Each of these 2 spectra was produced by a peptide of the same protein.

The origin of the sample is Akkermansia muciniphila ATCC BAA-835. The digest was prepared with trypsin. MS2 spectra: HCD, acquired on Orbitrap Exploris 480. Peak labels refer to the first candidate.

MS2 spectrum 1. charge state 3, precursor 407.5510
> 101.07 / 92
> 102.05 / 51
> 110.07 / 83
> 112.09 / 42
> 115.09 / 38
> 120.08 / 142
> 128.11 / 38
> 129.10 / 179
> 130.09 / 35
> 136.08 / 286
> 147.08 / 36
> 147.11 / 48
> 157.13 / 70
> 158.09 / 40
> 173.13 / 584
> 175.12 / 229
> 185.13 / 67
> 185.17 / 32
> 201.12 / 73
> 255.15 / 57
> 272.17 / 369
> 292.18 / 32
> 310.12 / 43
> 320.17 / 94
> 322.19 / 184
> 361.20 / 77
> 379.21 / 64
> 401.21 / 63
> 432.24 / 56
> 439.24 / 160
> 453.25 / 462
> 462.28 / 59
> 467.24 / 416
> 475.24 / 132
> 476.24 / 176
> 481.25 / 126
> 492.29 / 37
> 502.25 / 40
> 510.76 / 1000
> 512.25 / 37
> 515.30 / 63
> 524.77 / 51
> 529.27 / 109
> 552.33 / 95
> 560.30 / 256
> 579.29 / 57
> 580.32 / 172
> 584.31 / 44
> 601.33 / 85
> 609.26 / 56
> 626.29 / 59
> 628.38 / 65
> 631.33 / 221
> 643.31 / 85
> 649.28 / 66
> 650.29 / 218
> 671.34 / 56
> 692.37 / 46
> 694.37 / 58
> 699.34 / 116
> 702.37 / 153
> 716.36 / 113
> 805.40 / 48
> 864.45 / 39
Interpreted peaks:
- imm(Q), 101.07
- imm(E), 102.05
- imm(R-NH3), 112.09
- imm(F), 120.08
- y(1)-NH3, 158.09
- a(2), 173.13
- y(1), 175.12
- b(2), 201.12
- y(2), 322.19
- y(7) 2+, 453.25
- y(8)-NH3 2+, 502.25
- y(8) 2+, 510.76
- b(5)-NH3, 512.25
- b(5), 529.27
- y(9) 2+, 560.30
- y(4), 579.29
- y(5), 692.37
Potential peptides:
* TVDGRIQEFR [confident, 99%]

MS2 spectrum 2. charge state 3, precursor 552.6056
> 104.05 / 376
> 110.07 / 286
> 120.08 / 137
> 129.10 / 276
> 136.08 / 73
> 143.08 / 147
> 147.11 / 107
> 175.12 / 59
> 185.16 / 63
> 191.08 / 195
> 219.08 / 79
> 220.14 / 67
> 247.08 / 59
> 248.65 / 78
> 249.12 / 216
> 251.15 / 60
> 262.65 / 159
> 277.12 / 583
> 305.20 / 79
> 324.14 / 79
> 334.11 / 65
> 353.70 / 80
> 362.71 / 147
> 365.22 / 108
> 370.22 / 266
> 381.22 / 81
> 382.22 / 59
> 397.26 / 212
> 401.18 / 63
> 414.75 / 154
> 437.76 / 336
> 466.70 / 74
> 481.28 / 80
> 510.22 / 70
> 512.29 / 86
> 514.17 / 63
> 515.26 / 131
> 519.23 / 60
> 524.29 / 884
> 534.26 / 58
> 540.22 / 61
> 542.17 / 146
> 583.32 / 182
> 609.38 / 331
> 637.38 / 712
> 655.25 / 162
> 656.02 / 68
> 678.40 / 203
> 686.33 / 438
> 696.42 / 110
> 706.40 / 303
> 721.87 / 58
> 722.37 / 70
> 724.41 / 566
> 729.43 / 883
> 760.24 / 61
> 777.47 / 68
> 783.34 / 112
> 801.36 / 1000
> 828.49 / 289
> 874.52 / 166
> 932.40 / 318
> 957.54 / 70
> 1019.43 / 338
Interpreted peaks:
- imm(M), 104.05
- imm(H), 110.07
- b(2)-NH3 2+, 120.08
- y(1)-H2O, 129.10
- y(1), 147.11
- SM-CO internal, 191.08
- SM internal, 219.08
- MD internal, 247.08
- HL internal, 251.15
- b(5) 2+, 262.65
- SMD internal, 334.11
- b(7)-H2O 2+, 353.70
- b(7) 2+, 362.71
- b(3), 370.22
- y(3), 397.26
- y(7) 2+, 401.18
- y(8) 2+, 466.70
- y(9) 2+, 510.22
- b(5), 524.29
- y(5), 583.32
- a(6), 609.38
- b(6), 637.38
- y(6), 686.33
- a(7), 696.42
- b(7)-H2O, 706.40
- b(7), 724.41
- y(7), 801.36
- y(8), 932.40
- y(9), 1019.43
Potential peptides:
* VRNPGLSMDCADHLK [confident, 99%]

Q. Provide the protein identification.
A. Organic solvent tolerance-like N-terminal domain-containing protein (Amuc_0678, B2UPY0).

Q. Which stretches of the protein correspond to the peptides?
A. TVDGRIQEFR (90-99), VRNPGLSMDCADHLK (163-177).

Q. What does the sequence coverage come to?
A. A total of 25 of 319 residues (8%).